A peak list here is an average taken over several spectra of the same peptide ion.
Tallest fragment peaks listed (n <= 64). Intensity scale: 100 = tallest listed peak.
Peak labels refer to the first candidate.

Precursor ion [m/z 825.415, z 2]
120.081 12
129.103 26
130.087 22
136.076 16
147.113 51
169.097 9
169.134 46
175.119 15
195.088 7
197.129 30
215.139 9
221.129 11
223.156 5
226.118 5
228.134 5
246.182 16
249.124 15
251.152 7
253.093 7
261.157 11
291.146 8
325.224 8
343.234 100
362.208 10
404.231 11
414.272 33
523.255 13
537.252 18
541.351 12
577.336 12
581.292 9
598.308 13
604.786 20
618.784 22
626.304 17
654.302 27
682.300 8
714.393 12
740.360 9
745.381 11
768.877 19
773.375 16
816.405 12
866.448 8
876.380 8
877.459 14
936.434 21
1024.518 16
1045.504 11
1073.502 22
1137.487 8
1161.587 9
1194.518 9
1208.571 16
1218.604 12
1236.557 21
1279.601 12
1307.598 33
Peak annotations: 147.113 -> y1 | 246.182 -> y2 | 343.234 -> y3 | 414.272 -> y4 | 577.336 -> y5 | 714.393 -> y6 | 877.459 -> y7 | 1024.518 -> y8 | 1161.587 -> y9 | 581.292 -> y9 2+ | 1218.604 -> y10 | 740.360 -> y13 2+ | 768.877 -> y14 2+ | 228.134 -> b3 | 626.304 -> b7 | 773.375 -> b8 | 936.434 -> b9 | 1073.502 -> b10 | 537.252 -> b10 2+ | 1236.557 -> b11 | 618.784 -> b11 2+ | 1307.598 -> b12 | 654.302 -> b12 2+ | 129.103 -> y1-H2O | 130.087 -> y1-NH3 | 325.224 -> y3-H2O | 598.308 -> a7 | 745.381 -> a8 | 1045.504 -> a10 | 1208.571 -> a11 | 1279.601 -> a12 | 816.405 -> precursor-H2O 2+ | 169.097 -> int AP | 169.134 -> int PV-CO | 195.088 -> int GH | 197.129 -> int PV | 120.081 -> imm F | 136.076 -> imm Y
Peptide matches:
1. LGGGFGHFYHYAPVK, 0.99
Modifications: none
Chemical formula: C81H108N20O18
Theoretical neutral mass: 1648.8150 Da
Matched intensity: 79%
Bond coverage: 13 of 14
From protein: Disulfide-bond oxidoreductase YghU (yghU, Q46845)
Residues the ladder does not order: G4-F5

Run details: The sample derives from Escherichia coli. Note that fragmentation was by HCD.